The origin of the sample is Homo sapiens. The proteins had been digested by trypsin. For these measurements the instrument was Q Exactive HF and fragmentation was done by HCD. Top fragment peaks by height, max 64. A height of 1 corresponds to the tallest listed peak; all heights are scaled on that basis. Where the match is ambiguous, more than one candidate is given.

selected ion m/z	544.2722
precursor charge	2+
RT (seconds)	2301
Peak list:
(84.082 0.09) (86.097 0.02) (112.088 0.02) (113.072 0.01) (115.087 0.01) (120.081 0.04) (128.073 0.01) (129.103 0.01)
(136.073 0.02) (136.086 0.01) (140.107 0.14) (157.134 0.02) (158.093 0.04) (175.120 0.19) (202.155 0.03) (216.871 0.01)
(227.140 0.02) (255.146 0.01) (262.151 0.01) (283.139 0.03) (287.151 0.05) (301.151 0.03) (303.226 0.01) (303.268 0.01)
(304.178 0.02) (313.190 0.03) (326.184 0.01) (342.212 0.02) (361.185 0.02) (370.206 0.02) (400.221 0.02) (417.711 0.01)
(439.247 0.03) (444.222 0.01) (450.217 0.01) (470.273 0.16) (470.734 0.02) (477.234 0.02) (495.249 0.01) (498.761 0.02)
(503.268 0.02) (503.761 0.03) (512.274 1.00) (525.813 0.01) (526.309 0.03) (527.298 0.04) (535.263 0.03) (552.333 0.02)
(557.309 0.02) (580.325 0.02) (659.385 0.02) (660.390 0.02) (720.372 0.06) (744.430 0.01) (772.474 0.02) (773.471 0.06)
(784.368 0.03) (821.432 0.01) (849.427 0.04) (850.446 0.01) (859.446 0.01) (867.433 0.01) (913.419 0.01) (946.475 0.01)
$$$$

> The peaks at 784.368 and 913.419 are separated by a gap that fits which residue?
A gap of 129.051 fits glutamate (E), residue mass 129.043.

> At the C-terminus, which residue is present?
R, arginine.

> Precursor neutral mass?
In daltons, 1086.530, from (m/z − 1.00728) × 2.

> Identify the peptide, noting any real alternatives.
FRYLM(+15.99)GER
Confidence: 99%
Lower-ranked matches: -

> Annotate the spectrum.
immonium L/I 86.097
immonium R-NH3 112.088
immonium F 120.081
y1-NH3 158.093
y1 175.120
b2-NH3 287.151
b2 304.178
y3 361.185
a3 439.247
y4-CH4SO 444.222
b3-NH3 450.217
y7^2 470.734
precursor-CH4SO^2 512.274
precursor-H2O^2 535.263
a4 552.333
y5-CH4SO 557.309
b4 580.325
y6-CH4SO 720.372
b6 784.368
b7-CH4SO 849.427
b7 913.419

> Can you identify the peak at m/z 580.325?
m/z 580.325 corresponds to b4, i.e. the first 4 residues (FRYL), charge 1+.

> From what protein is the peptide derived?
L-lactate dehydrogenase A chain (LDHA, P00338), residues 170 to 177.